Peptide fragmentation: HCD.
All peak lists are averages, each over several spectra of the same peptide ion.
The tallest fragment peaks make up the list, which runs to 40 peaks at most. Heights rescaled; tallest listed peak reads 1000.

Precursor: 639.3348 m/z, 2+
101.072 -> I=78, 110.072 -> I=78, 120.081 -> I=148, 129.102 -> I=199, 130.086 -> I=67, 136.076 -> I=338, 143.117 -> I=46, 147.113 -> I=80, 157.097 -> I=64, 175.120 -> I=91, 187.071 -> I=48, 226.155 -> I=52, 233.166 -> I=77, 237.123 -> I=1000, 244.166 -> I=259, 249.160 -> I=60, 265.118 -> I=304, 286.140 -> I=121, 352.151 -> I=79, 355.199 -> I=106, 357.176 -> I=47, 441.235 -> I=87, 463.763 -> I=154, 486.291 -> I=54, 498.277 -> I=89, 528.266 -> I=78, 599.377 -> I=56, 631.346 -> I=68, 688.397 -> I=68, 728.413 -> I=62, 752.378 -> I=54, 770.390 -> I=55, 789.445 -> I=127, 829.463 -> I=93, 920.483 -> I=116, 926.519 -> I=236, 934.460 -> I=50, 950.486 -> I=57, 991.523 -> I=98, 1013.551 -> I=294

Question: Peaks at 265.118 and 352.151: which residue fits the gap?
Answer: The residue mass of serine (S) is 87.032, which matches the gap of 87.033.

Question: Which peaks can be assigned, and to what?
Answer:
y1 +K 147.113
y2 +P 244.166
y4 +IE 486.291
y5 +L 599.377
y6 +E 728.413
y7 +T 829.463
y8 +P 926.519
y8(2+) 463.763
y9 +S 1013.551
b2 +TY 265.118
b3 +S 352.151
y1-H2O 129.102
y1-NH3 130.086
y2-H2O 226.155
y3-H2O 355.199
y9-H2O(2+) 498.277
a2 237.123
internal SPT 286.140
internal PTEL 441.235
immonium Y 136.076

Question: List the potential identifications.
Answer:
  TYSPTELIEPK - very high, 99%